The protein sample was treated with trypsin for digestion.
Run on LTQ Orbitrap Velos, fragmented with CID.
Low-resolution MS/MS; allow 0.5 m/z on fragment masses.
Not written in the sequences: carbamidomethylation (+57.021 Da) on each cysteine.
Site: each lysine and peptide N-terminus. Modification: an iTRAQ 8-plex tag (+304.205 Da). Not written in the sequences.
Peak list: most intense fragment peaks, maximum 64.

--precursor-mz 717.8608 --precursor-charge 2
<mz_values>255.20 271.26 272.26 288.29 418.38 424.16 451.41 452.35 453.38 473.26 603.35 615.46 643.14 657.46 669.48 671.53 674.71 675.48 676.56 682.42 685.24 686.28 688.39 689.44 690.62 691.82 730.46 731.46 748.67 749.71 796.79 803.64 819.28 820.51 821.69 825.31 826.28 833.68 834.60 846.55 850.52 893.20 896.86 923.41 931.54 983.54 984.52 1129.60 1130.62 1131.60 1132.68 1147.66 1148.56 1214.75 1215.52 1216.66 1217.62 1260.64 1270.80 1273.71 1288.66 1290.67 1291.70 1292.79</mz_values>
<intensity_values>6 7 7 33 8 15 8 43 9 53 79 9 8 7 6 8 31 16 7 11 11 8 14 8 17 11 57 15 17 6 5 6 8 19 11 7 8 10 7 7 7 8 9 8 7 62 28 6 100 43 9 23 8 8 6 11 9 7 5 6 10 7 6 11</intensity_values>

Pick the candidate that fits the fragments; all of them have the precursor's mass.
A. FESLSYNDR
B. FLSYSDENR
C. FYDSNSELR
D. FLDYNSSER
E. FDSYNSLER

Answer: C
The b and y ions that match come to 3 for A, 4 for B, 9 for C, 4 for D and 5 for E.

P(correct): 0.98
Explained peaks: 288.29: y_2, 820.51: y_7, 983.54: y_8, 452.35: b_1, 615.46: b_2, 730.46: b_3, 931.54: b_5, 1147.66: b_7, 1260.64: b_8, 271.26: y_2-17, 688.39: y_6-17, 1129.60: b_7-18, 1130.62: b_7-17, 453.38: b_1 isotope, 689.44: y_6-17 isotope, 731.46: b_3 isotope, 821.69: y_7 isotope, 984.52: y_8 isotope, 1131.60: b_7-17 isotope, 1148.56: b_7 isotope